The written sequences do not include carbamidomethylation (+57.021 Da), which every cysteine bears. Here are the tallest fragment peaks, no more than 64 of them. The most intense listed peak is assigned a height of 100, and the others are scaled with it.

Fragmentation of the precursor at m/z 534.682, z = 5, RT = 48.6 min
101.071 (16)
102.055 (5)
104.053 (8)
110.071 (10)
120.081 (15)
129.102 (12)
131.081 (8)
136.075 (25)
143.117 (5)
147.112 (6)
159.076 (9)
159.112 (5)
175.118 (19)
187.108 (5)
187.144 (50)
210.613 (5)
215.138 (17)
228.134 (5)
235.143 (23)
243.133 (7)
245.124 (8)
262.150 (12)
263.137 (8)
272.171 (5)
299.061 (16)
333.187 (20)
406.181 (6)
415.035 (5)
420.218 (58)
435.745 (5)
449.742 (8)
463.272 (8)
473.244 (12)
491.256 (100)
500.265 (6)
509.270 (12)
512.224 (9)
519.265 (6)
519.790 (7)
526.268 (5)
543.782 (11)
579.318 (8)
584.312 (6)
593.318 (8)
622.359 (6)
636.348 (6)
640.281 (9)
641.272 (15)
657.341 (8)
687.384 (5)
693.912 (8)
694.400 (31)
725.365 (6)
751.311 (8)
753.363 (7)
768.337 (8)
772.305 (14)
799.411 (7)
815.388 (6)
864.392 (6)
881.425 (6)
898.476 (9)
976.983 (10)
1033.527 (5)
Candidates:
  YVGHKDVVTSVQFSPHGNLLASASR | 99%
Mods: none | Chemical formula: C118H185N35O36 | Bonds covered: 14 of 24 | Protein: POC1 centriolar protein homolog B (POC1B, Q8TC44) | Residues: 56-80 | Protein's organism: Homo sapiens | Neutral mass: 2668.374 Da
Fragment assignments: 491.256 = y5 | 420.218 = y4 | 136.075 = immonium Y | 235.143 = a2 | 333.187 = y3 | 175.118 = y1 | 101.071 = immonium Q | 120.081 = immonium F | 473.244 = y5-H2O | 262.150 = y2 | 543.782 = b10(2+) | 976.983 = b18(2+) | 110.071 = immonium H | 159.076 = internal-AS | 898.476 = b8 | 131.081 = internal-AS-CO | 449.742 = b8(2+) | 657.341 = b12(2+) | 593.318 = b11(2+) | 263.137 = b2 | 799.411 = b7 | 406.181 = internal-PHGN | 519.265 = internal-PHGNL | 500.265 = b9(2+) | 584.312 = b11-H2O(2+) | 435.745 = y9-H2O(2+) | 210.613 = y4(2+) | 187.108 = internal-SV | 1033.527 = b19(2+) | 159.112 = internal-SV-CO | 228.134 = internal-VQ

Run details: The sample material stems from Homo sapiens. Sample details: material: ejaculated spermatozoa. Proteins were subjected to digestion with trypsin. Tandem mass spectra were obtained by HCD.